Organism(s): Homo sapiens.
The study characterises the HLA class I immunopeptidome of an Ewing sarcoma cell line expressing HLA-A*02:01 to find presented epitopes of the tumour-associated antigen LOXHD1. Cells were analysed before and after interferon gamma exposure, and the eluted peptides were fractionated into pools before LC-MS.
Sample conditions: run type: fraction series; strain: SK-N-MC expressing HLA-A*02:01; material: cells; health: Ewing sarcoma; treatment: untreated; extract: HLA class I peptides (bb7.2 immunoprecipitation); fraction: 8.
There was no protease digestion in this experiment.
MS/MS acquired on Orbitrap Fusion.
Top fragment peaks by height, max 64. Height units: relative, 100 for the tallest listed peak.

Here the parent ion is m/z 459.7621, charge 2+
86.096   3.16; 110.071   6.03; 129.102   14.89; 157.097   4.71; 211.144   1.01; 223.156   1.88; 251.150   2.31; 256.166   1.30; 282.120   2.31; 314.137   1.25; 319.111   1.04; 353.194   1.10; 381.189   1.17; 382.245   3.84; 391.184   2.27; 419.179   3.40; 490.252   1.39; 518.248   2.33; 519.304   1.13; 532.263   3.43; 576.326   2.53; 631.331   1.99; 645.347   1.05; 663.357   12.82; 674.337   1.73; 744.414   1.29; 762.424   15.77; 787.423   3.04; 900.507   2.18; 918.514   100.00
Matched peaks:
382.245: y3 +HLL
519.304: y4 +H
576.326: y5 +G
663.357: y6 +S
762.424: y7 +V
157.097: b2 +GV
256.166: b3 +V
674.337: b7
787.423: b8 +L
645.347: y6-H2O
744.414: y7-H2O
129.102: a2
918.514: precursor
282.120: int. SGH
381.189: int. VSGH
419.179: int. SGHH
86.096: imm(L/I)
110.071: imm(H)
Leading candidate: GVVSGHHLL
Estimated confidence: 0.99
Close rivals: none found
Modifications: none; Formula: C41H67N13O11; Cleavages seen: 7 of 8; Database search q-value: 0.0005; Organism: Homo sapiens